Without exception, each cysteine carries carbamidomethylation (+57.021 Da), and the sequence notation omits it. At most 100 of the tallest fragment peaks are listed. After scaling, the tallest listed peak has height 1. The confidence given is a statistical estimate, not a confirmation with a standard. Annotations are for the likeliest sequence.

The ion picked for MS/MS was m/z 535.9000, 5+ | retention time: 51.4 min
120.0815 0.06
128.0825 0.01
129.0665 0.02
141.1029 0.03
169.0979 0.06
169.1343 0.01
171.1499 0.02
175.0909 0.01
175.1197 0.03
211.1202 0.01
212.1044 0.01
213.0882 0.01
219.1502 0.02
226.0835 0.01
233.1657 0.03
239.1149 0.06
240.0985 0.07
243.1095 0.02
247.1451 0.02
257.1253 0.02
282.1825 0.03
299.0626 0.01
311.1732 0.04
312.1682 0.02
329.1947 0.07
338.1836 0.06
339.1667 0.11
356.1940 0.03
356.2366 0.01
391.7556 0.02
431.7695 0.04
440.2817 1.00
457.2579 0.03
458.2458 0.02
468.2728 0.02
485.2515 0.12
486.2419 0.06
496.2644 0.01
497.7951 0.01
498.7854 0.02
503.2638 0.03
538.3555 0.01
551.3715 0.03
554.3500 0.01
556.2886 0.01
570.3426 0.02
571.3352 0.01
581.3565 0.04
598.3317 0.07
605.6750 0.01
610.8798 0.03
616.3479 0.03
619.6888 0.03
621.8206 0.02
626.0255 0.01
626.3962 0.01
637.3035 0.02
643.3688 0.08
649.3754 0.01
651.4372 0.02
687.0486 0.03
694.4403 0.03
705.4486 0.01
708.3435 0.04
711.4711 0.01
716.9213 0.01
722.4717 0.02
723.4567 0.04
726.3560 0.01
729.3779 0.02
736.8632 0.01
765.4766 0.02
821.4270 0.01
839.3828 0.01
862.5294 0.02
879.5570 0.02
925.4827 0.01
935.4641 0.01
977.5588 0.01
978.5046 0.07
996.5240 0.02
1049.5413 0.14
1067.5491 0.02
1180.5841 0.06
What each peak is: 440.28 y8++, 339.17 b3, 329.19 y3, 240.10 b2, 486.24 b4, 120.08 imm(F), 169.10 int PA, 581.36 y5-NH3, 311.17 a3, 431.77 y8-NH3++, 694.44 y6-NH3, 141.10 int PA-CO, 551.37 int PAILR, 610.88 y11++, 175.12 y1, 282.18 int PAI, 765.48 y7-NH3, 862.53 y8-NH3, 219.15 int VF-CO, 247.15 int VF, 312.17 y3-NH3, 879.56 y8, 391.76 y7++, 468.27 y4-NH3, 711.47 y6, 497.80 y9++, 716.92 y13++, 212.10 a2, 356.24 y6++, 213.09 int PD, 977.56 y9-NH3, 649.38 y18+++
Plausible peptides:
#1 [Gln->pyro-Glu]-QQVFIMAATNRPDIIDPAILRPGR [probable, 90%]
Mods: cyclisation to pyroglutamate on the N-terminus; Elemental formula: C119H195N35O33S; Theoretical neutral mass: 2674.4377 Da; Mass error: +9.7 ppm; Intensity explained: 57%; Protein: Nuclear valosin-containing protein-like (NVL, O15381); Residues: 716-739; Protein's organism: Homo sapiens; Precursor neutral mass: 2674.464 Da; Order not fixed by the main ion series: Q1-Q2, I5-M6, A7-R11, P12-D13, I19-R21, P22-G23

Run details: Sample species: Homo sapiens. Proteolysis was carried out with trypsin. Fragmentation technique: HCD.